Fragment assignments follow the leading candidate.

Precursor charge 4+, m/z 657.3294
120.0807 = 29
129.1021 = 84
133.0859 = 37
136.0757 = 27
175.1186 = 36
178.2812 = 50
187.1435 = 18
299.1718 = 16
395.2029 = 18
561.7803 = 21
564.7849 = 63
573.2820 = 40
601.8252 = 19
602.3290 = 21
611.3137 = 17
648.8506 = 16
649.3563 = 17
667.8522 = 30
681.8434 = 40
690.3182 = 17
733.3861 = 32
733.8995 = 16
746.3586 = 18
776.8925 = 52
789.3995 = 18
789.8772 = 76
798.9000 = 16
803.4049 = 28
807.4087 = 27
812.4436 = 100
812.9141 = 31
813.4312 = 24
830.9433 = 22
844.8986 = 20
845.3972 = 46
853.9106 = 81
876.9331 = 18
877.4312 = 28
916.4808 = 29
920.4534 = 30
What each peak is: 175.1186: y1; 601.8252: y10++; 681.8434: y11++; 746.3586: y12++; 789.8772: y13++; 853.9106: y14++; 807.4087: b7; 844.8986: y14-H2O++; 845.3972: y14-NH3++; 789.3995: b7-H2O; 395.2029: b7-H2O++; 602.3290: y10++ 13C
Call: VNQHVQTLQSEC(+57.02)SVLSENLERR
Match probability: 90%
Chemical formula: C107H180N36O39S
Calculated monoisotopic mass: 2625.2929 Da
Error: -1.7 ppm
Explained intensity: 32%
Bond coverage: 7 of 21
Species: Mus musculus
Observed mass: 2625.288 Da
Order not shown by the fragments: V1-T7, S13-R21

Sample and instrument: Species: Mus musculus. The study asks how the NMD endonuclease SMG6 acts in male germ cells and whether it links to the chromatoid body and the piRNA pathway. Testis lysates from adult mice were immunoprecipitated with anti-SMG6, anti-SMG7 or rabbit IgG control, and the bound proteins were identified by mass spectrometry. Experimental condition: material: chromatoid body from testis; genotype: control (Smg6 floxed, Ngn3-Cre negative); extract: DDX4 immunoprecipitation (chromatoid body isolation). Enzymatic digestion was performed using trypsin. Instrument = LTQ Orbitrap Elite; fragmentation = HCD.